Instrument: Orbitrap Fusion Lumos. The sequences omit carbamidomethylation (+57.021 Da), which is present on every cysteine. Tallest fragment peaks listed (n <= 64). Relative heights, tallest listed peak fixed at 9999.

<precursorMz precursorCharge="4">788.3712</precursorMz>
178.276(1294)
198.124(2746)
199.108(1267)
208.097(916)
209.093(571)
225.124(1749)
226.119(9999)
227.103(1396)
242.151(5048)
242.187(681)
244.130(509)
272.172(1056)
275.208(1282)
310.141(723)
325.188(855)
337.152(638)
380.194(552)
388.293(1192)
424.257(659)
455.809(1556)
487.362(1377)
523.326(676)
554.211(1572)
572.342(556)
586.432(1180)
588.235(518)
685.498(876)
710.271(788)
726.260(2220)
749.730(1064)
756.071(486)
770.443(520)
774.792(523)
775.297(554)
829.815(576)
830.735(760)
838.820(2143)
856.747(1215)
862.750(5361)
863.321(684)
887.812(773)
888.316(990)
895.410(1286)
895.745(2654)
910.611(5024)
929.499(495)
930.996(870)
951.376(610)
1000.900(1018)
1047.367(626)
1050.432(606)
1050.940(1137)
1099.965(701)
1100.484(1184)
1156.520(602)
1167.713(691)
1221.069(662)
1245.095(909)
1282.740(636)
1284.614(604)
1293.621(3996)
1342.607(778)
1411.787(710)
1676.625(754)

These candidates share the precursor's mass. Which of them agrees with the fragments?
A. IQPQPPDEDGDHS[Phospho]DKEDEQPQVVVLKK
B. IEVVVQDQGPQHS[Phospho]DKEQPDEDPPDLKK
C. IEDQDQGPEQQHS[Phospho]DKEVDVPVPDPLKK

A fits best. Count of matched b and y ions: 14 for A, 2 for B and 2 for C.

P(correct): 99%
Fragment assignments: b2-17 = 225.124, b2 = 242.151, y2 = 275.208, internal PPD = 310.141, internal PQV = 325.188, y3 = 388.293, internal PQVV = 424.257, y8(2+) = 455.809, y4 = 487.362, internal PQVVV = 523.326, internal PPDED = 554.211, y5 = 586.432, y6 = 685.498, y13(2+) = 770.443, y23(3+) = 895.410, y23(3+) 13C = 895.745, y8 = 910.611, y16-98(2+) = 930.996, y10 = 1167.713, y22-98(2+) = 1245.095, y11 = 1282.740, y23-98(2+) = 1293.621, y23(2+) = 1342.607, y12 = 1411.787